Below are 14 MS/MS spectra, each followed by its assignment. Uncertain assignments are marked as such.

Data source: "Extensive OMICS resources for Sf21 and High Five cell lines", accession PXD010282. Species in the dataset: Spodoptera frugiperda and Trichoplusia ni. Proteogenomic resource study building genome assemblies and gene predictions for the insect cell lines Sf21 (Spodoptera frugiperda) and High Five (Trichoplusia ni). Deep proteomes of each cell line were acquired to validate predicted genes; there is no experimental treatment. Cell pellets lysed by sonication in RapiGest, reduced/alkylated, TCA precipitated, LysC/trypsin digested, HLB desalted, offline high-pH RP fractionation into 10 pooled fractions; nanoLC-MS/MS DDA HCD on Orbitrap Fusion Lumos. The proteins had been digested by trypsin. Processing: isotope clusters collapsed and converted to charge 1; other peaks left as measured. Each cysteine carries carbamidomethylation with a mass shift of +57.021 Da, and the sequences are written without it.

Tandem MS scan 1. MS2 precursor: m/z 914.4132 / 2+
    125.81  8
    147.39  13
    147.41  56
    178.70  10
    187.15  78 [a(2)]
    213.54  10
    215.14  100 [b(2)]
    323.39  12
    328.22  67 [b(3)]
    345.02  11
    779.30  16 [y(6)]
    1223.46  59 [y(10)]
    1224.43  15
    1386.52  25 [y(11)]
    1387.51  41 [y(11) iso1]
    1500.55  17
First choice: TLLLYAEEDCQNDDK picked at isotope +1
Confidence: fairly confident
Competing matches: nothing close

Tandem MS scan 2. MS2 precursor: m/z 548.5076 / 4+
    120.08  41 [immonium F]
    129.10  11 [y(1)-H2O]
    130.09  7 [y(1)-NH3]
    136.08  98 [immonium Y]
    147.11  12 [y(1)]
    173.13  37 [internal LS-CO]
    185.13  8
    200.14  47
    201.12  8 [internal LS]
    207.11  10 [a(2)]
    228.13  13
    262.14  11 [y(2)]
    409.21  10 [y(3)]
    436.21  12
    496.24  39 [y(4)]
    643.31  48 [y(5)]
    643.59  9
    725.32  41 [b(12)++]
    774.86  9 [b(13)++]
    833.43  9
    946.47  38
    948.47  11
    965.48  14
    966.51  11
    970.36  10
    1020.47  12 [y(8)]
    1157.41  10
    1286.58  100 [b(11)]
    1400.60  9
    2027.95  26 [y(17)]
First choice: YADLSHNRVN[Deamidated]DYVFSFDK
Confidence: tentative
Competing matches: YADLSHN[Deamidated]RVNDYVFSFDK, tentative

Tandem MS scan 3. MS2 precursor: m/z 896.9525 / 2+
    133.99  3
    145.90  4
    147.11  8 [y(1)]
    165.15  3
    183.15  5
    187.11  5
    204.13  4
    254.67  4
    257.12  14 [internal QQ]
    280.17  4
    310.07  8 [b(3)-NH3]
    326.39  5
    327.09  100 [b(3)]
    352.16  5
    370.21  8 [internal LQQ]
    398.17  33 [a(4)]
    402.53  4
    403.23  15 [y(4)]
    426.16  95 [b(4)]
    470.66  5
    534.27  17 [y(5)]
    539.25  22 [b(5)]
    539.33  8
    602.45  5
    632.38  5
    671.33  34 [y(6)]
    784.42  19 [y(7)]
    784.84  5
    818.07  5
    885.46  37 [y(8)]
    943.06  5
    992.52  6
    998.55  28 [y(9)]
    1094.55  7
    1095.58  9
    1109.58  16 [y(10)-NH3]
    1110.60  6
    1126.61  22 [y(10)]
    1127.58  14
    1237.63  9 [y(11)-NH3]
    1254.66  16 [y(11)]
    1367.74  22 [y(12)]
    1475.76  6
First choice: N[Ammonia-loss]NDVLQQLTIHMANAK
Confidence: doubtful
Competing matches: NN[Ammonia-loss]DVLQQLTIHMANAK, doubtful

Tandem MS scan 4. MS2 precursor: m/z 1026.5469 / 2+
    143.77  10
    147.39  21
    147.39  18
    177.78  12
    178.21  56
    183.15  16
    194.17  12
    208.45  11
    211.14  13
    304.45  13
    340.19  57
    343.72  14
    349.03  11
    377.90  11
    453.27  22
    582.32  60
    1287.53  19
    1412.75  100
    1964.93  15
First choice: no peptide assigned

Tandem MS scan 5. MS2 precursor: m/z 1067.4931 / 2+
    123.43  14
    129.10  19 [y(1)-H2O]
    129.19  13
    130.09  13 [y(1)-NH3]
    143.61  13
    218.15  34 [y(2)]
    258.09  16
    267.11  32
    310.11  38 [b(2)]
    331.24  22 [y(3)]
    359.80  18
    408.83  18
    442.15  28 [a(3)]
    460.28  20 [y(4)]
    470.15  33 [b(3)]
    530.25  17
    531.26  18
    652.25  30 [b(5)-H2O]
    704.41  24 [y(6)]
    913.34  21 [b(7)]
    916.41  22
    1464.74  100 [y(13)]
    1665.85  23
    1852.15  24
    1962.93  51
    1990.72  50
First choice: [Carbamyl]-EHCSINETTVTDMLELAK
Confidence: tentative
Competing matches: nothing close

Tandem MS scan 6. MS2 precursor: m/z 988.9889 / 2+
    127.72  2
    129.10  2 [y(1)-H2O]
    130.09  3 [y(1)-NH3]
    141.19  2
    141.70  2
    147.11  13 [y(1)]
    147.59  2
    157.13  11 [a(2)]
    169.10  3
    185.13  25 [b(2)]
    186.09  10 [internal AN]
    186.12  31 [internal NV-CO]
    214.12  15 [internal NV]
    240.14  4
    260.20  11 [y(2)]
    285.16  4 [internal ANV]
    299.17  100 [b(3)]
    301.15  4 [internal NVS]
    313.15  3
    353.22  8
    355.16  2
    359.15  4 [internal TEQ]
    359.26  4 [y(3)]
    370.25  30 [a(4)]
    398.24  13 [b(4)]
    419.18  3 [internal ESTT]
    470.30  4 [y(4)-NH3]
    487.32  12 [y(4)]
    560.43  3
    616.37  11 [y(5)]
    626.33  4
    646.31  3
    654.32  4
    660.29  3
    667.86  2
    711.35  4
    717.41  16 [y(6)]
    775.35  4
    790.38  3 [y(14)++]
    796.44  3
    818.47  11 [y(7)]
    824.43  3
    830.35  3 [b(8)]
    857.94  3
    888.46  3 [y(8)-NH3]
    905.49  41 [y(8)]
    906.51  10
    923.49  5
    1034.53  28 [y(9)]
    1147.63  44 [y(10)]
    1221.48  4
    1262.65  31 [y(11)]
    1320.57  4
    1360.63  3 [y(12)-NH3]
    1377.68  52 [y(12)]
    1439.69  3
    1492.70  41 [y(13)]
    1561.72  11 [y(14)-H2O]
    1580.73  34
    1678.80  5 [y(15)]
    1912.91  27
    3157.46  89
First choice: LANVSDN[Deamidated]DLESTTEQVIK
Confidence: confident
Competing matches: nothing close

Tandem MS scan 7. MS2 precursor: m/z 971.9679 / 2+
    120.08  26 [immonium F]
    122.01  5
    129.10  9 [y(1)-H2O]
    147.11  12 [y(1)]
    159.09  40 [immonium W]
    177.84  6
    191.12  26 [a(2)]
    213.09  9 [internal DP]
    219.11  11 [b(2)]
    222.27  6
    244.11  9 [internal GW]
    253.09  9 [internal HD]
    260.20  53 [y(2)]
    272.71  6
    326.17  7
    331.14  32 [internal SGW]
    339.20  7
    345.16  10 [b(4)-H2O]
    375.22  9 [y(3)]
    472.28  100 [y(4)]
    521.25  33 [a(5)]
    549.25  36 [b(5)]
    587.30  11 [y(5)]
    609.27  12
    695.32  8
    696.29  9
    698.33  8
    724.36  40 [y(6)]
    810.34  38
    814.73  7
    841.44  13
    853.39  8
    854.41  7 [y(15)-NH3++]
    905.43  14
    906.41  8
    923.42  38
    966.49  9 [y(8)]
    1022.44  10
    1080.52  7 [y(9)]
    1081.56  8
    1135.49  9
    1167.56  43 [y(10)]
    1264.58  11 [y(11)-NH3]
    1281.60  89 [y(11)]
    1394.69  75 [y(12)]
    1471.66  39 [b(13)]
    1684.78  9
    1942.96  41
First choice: AFSGWINSNLEHDPDLK
Confidence: confident
Competing matches: nothing close

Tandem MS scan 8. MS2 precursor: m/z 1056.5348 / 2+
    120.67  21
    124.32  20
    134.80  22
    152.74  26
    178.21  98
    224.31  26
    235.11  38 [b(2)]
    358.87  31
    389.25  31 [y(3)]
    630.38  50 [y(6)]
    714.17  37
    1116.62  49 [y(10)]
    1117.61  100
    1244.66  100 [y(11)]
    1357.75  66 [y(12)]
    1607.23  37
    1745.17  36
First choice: SFVDSAM[Oxidation]LQQMQVAGLLTR picked at isotope +1
Confidence: fairly confident
Competing matches: nothing close

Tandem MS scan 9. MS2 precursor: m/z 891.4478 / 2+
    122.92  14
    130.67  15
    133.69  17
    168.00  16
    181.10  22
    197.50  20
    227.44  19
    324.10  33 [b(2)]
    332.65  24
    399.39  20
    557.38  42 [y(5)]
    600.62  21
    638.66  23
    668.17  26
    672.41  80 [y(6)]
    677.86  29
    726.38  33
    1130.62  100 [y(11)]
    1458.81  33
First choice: YCSQLSNTGVN[Deamidated]GLVLR
Confidence: fairly confident
Competing matches: nothing close

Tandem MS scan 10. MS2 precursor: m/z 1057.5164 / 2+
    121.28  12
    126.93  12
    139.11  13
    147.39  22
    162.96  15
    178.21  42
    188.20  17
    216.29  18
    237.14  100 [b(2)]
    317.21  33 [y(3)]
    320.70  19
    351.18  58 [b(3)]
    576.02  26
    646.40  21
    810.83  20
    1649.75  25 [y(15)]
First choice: VHNINTDEDNLMATVEGLK picked at isotope +1
Confidence: tentative
Competing matches: nothing close

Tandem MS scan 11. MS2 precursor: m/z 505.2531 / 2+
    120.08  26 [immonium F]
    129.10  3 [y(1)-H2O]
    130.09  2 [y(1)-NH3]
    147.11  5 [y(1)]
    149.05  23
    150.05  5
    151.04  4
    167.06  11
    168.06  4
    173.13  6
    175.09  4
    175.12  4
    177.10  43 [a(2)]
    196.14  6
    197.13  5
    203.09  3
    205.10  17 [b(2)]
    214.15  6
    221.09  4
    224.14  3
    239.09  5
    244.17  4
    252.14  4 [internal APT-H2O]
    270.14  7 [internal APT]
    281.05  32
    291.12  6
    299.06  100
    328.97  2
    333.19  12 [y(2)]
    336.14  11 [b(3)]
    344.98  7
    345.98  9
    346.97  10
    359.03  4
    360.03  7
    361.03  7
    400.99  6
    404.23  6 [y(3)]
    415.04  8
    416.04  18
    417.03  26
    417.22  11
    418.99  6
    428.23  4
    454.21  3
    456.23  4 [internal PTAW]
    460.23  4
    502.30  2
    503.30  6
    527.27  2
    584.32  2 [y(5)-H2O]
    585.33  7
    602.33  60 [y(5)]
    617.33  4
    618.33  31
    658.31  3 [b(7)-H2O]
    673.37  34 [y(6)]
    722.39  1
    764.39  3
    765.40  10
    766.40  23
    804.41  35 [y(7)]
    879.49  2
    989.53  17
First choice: GFMAPTAWK picked at isotope +1
Confidence: confident
Competing matches: nothing close

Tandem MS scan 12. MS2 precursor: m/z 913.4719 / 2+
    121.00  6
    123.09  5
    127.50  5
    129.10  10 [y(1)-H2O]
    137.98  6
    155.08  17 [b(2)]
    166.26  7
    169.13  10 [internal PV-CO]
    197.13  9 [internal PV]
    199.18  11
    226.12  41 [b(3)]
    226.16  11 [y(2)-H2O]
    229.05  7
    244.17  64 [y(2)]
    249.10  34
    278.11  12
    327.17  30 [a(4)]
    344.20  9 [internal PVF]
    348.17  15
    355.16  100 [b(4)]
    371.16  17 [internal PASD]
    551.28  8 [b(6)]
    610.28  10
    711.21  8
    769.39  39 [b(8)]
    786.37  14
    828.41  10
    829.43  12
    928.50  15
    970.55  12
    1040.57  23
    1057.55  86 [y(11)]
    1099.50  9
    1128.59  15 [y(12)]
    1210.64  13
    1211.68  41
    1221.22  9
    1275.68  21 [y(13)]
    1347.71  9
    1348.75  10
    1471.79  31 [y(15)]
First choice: PGAEPVFAPASDVSASVPK
Confidence: fairly confident
Competing matches: nothing close

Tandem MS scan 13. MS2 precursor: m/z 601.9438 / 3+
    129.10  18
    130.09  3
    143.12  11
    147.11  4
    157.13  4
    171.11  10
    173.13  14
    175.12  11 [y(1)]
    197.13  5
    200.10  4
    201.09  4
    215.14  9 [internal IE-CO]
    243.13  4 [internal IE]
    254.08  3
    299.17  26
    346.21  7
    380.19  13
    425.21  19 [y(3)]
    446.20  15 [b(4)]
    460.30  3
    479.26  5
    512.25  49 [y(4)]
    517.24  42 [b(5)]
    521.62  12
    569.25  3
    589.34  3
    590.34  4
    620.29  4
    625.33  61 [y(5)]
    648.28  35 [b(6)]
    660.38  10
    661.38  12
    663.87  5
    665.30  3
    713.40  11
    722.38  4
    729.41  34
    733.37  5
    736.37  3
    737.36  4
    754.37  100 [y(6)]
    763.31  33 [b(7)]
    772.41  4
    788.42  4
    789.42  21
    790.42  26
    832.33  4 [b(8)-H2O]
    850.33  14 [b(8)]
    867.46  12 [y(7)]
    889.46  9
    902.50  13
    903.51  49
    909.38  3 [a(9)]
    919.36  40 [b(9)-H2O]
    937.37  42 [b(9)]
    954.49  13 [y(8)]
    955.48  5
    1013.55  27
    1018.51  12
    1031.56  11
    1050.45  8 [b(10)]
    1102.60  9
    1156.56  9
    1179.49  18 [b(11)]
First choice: RSSDAMN[Deamidated]SSIEISSYR
Confidence: confident
Competing matches: nothing close

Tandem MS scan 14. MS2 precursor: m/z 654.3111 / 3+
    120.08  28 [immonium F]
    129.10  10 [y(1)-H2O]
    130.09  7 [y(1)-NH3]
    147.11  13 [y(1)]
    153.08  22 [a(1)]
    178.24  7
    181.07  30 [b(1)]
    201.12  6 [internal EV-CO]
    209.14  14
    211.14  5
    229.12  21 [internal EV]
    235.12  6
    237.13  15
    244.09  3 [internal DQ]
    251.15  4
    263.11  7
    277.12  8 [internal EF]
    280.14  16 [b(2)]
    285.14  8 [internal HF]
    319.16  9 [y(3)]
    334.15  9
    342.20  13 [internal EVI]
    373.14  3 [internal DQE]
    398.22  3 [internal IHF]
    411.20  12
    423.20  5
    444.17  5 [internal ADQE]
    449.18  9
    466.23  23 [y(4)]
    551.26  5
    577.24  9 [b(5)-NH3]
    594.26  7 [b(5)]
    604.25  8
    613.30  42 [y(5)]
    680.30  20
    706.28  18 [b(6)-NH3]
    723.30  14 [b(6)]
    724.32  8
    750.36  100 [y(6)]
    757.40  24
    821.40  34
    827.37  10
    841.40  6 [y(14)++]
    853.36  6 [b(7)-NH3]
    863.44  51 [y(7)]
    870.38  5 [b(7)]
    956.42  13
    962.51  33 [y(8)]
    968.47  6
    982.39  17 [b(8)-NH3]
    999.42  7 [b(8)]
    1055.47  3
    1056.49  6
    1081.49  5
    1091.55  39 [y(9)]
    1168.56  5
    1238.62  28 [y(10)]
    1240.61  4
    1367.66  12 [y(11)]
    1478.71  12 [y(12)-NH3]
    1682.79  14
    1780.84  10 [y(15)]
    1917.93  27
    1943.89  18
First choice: [Carbamyl]-HVADQEFEVIHFFGDK
Confidence: fairly confident
Competing matches: nothing close